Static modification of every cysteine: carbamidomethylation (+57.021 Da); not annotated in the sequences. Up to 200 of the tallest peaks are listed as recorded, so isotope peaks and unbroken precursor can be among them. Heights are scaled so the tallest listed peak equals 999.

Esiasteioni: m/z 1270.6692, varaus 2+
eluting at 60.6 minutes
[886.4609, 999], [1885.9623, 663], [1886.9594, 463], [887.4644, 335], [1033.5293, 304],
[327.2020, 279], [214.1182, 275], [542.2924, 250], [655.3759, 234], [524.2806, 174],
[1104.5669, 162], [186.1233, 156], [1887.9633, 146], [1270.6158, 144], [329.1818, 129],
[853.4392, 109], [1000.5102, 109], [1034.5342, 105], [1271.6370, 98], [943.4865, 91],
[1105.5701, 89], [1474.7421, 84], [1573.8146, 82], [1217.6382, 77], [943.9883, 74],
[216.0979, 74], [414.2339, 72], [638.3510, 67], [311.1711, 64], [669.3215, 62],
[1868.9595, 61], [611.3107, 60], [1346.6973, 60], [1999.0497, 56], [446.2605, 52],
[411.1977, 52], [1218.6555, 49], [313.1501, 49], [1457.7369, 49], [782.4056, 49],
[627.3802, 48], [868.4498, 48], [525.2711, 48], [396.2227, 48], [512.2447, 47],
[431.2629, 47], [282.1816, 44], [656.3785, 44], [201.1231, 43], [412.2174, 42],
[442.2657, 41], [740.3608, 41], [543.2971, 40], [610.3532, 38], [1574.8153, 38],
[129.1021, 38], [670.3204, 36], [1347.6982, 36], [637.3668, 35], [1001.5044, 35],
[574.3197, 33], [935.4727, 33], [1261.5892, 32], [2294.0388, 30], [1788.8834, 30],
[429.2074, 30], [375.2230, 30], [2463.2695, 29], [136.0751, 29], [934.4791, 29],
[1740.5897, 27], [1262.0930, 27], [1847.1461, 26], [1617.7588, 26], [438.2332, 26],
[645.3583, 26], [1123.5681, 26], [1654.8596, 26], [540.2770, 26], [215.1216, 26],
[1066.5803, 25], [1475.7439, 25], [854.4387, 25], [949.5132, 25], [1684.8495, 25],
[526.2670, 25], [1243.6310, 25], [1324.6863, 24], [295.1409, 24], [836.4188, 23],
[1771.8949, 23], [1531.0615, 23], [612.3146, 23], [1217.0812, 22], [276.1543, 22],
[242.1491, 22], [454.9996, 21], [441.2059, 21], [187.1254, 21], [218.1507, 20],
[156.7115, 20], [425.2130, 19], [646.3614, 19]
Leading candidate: NVISQIPSQVQELAFPGSAQAVEK, probability 0.99
Modifications: none
Chemical formula: C112H182N30O37
Precursor mass error: -1.7 ppm
Matched intensity: 81%
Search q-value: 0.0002
Neutral mass: 2539.324 Da
Residues the ladder does not order: N1-V2, P7-Q9, P16-S18, E23-K24
Labelled peaks: 129.1021 = y1-18 | 186.1233 = a2 | 187.1254 = a2+i | 201.1231 = internal IS | 214.1182 = b2 | 215.1216 = b2+i | 216.0979 = internal SQ | 242.1491 = internal QI | 276.1543 = y2 | 295.1409 = internal PSQ-18 | 311.1711 = internal ISQ-18 | 313.1501 = internal PSQ | 327.2020 = b3 | 329.1818 = internal ISQ | 375.2230 = y3 | 396.2227 = b4-18 | 412.2174 = internal PSQV | 414.2339 = b4 | 441.2059 = internal PGSAQ | 442.2657 = internal ISQI | 446.2605 = y4 | 512.2447 = internal PGSAQA | 524.2806 = b5-18 | 525.2711 = b5-17 | 540.2770 = internal PSQVQ | 542.2924 = b5 | 543.2971 = b5+i | 574.3197 = y5 | 627.3802 = a6 | 637.3668 = b6-18 | 638.3510 = b6-17 | 645.3583 = y6 | 646.3614 = y6+i | 655.3759 = b6 | 656.3785 = b6+i | 669.3215 = internal PSQVQE | 670.3204 = internal PSQVQE+i | 868.4498 = y9-18 | 886.4609 = y9 | 887.4644 = y9+i | 934.4791 = y18-18(2+) | 943.4865 = y18(2+) | 943.9883 = y18(2+)+i | 949.5132 = b9-18 | 1033.5293 = y10 | 1034.5342 = y10+i | 1066.5803 = b10 | 1104.5669 = y11 | 1105.5701 = y11+i | 1217.6382 = y12 | 1346.6973 = y13 | 1347.6982 = y13+i | 1457.7369 = y14-17 | 1474.7421 = y14 | 1475.7439 = y14+i | 1573.8146 = y15 | 1574.8153 = y15+i | 1654.8596 = b15 | 1684.8495 = y16-17 | 1771.8949 = y17-17 | 1885.9623 = y18 | 1886.9594 = y18+i | 1887.9633 = y18+2i | 1999.0497 = y19

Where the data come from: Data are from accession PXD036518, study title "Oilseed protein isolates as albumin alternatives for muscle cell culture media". Recorded for this sample: organism: Glycine max; material: soybean protein isolate; extract: alkaline extraction, acid precipitation, soluble at pH 7.2, ultrafiltration 3 kDa. Peptides were generated by digestion with trypsin. Recorded with HCD fragmentation (instrument: Orbitrap Exploris 480).